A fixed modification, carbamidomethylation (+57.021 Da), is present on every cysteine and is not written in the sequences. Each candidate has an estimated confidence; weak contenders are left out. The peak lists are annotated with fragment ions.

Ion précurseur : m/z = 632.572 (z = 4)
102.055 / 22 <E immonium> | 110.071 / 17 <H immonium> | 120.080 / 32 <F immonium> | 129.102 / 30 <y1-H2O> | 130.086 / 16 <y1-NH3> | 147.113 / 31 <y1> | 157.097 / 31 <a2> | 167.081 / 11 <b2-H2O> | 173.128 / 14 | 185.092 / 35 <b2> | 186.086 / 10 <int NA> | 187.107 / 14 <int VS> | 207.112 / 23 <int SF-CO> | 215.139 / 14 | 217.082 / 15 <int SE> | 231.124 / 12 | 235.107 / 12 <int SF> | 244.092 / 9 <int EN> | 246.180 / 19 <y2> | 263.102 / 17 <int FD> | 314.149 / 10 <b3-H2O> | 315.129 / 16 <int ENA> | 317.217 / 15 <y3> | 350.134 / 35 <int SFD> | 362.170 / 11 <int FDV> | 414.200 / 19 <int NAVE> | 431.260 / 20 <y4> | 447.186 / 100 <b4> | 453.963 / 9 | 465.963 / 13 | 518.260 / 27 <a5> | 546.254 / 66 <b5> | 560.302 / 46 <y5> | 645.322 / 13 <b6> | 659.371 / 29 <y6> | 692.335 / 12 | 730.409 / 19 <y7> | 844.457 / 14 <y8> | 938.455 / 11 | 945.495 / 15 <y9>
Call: PSFDVVSELDKHEVTNAVENAVK (prob. 0.99)
Formula: C110H175N29O39
Calculated mass: 2526.2602 Da
Share of listed intensity explained: 90%
Cleavages seen: 13 of 22
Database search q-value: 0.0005
Precursor neutral mass: 2526.259 Da

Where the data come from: Digested with trypsin. Tandem mass spectra were obtained on LTQ Orbitrap Velos by means of HCD fragmentation.